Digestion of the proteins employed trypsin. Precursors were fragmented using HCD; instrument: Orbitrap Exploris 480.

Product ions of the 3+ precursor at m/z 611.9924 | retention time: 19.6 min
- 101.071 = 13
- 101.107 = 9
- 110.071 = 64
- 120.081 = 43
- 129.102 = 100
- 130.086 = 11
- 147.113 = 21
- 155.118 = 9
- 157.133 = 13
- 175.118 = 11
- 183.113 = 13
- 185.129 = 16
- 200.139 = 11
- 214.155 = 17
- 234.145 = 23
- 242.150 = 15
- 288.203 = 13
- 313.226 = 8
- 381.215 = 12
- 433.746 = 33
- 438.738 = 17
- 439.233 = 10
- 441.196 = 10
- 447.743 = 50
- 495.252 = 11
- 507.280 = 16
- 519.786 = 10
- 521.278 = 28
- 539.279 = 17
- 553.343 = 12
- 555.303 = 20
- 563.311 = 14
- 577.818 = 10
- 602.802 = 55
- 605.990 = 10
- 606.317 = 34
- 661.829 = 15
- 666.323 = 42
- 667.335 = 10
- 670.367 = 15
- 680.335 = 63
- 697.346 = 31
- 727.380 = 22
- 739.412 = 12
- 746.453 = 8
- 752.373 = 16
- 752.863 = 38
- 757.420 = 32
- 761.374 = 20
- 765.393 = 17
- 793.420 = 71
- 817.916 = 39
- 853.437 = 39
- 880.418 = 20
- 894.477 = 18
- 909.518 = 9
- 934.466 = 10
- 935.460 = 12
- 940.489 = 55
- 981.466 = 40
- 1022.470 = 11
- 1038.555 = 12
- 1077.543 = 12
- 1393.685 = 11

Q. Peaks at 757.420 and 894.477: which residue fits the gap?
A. The separation is 137.057, consistent with histidine (H) at residue mass 137.059.

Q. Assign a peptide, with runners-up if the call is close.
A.
1. KAIQAGTSHFLGQNFSK, probability 99%

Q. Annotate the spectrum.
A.
- 101.07: Imm-Q
- 101.11: a1
- 110.07: Imm-H
- 120.08: Imm-F
- 129.10: y1-18
- 130.09: y1-17
- 147.11: y1
- 157.13: int(AI-28)
- 183.11: b2-17
- 185.13: int(AI)
- 200.14: b2
- 214.16: int(IQ-28)
- 234.15: y2
- 242.15: int(IQ)
- 313.23: b3
- 381.22: y3
- 438.74: b9-18^2+
- 439.23: b9-17^2+
- 447.74: b9^2+
- 495.25: y4
- 521.28: b10^2+
- 539.28: y9^2+
- 577.82: b11^2+
- 605.99: p-18^3+
- 606.32: p-17^3+
- 661.83: y12^2+
- 680.34: y6
- 697.35: y13^2+
- 727.38: b14^2+
- 739.41: b8-18
- 752.37: y14-18^2+
- 752.86: y14-17^2+
- 757.42: b8
- 761.37: y14^2+
- 793.42: y7
- 817.92: y15^2+
- 853.44: y16^2+
- 894.48: b9
- 940.49: y8
- 1077.54: y9
- 1393.69: y13

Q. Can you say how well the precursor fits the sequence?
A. The calculated m/z is 611.9917, so the error is +1.1 ppm.